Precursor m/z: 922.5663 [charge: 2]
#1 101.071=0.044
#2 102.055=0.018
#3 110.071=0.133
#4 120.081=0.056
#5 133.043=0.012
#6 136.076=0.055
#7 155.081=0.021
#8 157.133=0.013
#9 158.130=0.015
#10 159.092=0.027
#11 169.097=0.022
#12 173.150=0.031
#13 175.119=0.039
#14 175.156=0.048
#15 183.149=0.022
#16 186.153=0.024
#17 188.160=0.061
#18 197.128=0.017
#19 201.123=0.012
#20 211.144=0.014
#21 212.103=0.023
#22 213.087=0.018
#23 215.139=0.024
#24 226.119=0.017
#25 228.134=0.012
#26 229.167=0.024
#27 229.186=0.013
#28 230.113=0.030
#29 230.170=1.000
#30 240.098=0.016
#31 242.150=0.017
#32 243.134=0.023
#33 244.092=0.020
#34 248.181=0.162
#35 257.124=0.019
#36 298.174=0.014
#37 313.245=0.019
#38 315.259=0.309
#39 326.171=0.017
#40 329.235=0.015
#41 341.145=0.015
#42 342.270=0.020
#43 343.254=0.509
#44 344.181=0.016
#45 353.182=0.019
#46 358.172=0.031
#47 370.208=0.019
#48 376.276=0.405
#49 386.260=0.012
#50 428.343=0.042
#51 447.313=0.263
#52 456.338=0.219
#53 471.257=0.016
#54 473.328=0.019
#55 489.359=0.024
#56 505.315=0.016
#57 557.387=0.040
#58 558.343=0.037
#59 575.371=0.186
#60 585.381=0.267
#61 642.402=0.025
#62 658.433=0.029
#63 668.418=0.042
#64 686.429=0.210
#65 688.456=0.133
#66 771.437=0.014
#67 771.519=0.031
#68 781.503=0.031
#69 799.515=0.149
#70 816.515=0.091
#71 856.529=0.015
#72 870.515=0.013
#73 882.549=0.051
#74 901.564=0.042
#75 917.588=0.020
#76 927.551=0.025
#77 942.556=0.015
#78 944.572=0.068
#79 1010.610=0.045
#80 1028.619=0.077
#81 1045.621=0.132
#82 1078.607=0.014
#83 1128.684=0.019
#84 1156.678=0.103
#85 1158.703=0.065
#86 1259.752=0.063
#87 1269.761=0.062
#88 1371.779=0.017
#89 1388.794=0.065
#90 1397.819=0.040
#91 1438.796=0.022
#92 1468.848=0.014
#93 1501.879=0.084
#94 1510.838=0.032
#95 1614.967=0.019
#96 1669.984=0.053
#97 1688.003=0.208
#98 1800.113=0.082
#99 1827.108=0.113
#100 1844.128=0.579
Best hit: [TMT6plex]-IIETLTQQLQAK[TMT6plex]
Match confidence: near certain, 99%
Runners-up: none in contention
Modifications: a TMT 6/10/11-plex tag on the N-terminus and a TMT 6/10/11-plex tag on K12
Matched intensity: 77%
Bonds covered: 11 of 11
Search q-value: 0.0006
Species: Homo sapiens
Observed mass: 1843.118 Da
Residues whose order the peaks leave open: none
Peak identities: 101.07 = Q immonium | 102.06 = E immonium | 197.13 = int TL-H2O | 212.10 = int TQ-H2O | 215.14 = int TL | 230.11 = int TQ | 230.17 = tag ion | 242.15 = int QL | 243.13 = int IE | 257.12 = int QQ | 315.26 = a1 | 326.17 = int IET-H2O | 343.25 = b1 | 344.18 = int IET | 358.17 = int TQQ | 370.21 = int QQL | 376.28 = y1 | 428.34 = a2 | 447.31 = y2 | 456.34 = b2 | 471.26 = int LTQQ | 557.39 = a3 | 558.34 = y3-NH3 | 575.37 = y3 | 585.38 = b3 | 658.43 = a4 | 668.42 = b4-H2O | 686.43 = b4 | 688.46 = y4 | 771.52 = a5 | 781.50 = b5-H2O | 799.52 = b5 | 816.52 = y5 | 882.55 = b6-H2O | 927.55 = y6-NH3 | 944.57 = y6 | 1010.61 = b7-H2O | 1028.62 = b7 | 1045.62 = y7 | 1128.68 = a8 | 1156.68 = b8 | 1158.70 = y8 | 1259.75 = y9 | 1269.76 = b9 | 1371.78 = y10-NH3 | 1388.79 = y10 | 1397.82 = b10 | 1468.85 = b11 | 1501.88 = y11 | 1844.13 = precursor

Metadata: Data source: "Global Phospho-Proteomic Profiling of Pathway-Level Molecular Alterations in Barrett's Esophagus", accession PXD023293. Material from Homo sapiens was analysed. Recorded for this sample: material: esophageal biopsy; multiplexed: Barrett's esophagus, paired adjacent normal and non-Barrett's control biopsies. Proteins were proteolysed with trypsin. Note that the instrument was Q Exactive HF-X. Multiply charged fragments may be listed at their singly charged m/z, since the data were charge-deconvoluted.